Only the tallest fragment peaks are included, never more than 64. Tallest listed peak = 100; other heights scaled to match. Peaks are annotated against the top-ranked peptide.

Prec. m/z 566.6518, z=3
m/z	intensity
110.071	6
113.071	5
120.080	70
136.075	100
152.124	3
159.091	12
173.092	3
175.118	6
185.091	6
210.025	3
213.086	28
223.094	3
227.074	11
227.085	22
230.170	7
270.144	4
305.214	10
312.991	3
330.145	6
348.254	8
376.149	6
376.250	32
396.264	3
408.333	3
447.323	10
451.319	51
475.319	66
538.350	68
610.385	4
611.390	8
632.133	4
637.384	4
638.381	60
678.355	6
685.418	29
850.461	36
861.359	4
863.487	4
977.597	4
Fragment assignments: 451.32 y(1) | 538.35 y(2) | 685.42 y(3) | 376.25 b(1) | 475.32 b(2) | 638.38 b(3) | 850.46 b(5) | 348.25 a(1) | 447.32 a(2) | 610.39 a(3) | 185.09 internal PD-28 | 213.09 internal PD | 376.15 internal YPD | 120.08 imm(F) | 136.08 imm(Y) | 305.21 cleaved tag
ID: [TMTpro]-AVYPDYFSK[TMTpro], confident, 99%
Chemical formula: C69[13C]14H122N12[15N]4O21
Measured neutral mass: 1696.934 Da

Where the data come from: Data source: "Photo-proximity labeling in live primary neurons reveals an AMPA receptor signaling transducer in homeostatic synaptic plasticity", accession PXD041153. This sample is of Rattus norvegicus origin. Sample conditions: material: primary neurons. The digest was prepared with trypsin. Mass spectrometer used: Orbitrap Exploris 480. Processing: isotope clusters collapsed and converted to charge 1; other peaks left as measured.